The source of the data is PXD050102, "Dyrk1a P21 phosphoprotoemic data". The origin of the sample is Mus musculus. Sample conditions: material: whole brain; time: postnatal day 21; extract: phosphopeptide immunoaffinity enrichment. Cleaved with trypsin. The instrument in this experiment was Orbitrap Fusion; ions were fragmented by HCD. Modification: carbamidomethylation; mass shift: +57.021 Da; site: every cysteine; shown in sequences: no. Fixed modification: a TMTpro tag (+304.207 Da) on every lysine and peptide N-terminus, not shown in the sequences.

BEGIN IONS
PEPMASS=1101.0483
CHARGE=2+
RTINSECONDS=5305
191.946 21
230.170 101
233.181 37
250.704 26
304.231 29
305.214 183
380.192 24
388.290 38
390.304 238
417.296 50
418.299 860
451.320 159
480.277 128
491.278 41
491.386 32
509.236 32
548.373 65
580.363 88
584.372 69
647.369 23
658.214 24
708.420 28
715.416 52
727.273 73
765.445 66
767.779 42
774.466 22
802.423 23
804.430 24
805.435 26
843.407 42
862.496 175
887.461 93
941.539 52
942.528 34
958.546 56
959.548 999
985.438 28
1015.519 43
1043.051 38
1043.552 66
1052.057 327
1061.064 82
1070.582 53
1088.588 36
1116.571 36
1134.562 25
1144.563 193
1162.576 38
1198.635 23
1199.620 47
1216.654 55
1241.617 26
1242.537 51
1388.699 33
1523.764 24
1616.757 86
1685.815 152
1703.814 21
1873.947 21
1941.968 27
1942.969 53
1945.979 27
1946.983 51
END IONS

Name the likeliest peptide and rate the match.
LPS(ph)MGDQEPPGQEK
Probability correct: 0.99
Not ruled out: none close

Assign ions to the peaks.
whole tag 305.214 | int. PPGQ 380.192 | a1 390.304 | b1 418.299 | y1 451.320 | int. PPGQE 509.236 | y2 580.363 | b3-H3PO4 584.372 | y3 708.420 | b4-H3PO4 715.416 | y4 765.445 | y13-H3PO4^2 843.407 | y5 862.496 | b6-H3PO4 887.461 | y6-H2O 941.539 | y6-NH3 942.528 | y6 959.548 | b6 985.438 | b7-H3PO4 1015.519 | p-H3PO4^2 1052.057 | y7-H2O 1070.582 | y7 1088.588 | b8-H3PO4 1144.563 | y8-H2O 1198.635 | y8-NH3 1199.620 | y8 1216.654 | b9-H3PO4 1241.617 | b8 1242.537 | y10 1388.699 | y13-H3PO4 1685.815

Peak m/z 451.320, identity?
m/z 451.320 is y1: the last residue (K), charge 1+.

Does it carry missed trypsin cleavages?
The peptide contains none.

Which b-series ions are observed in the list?
b1, b6 and b8.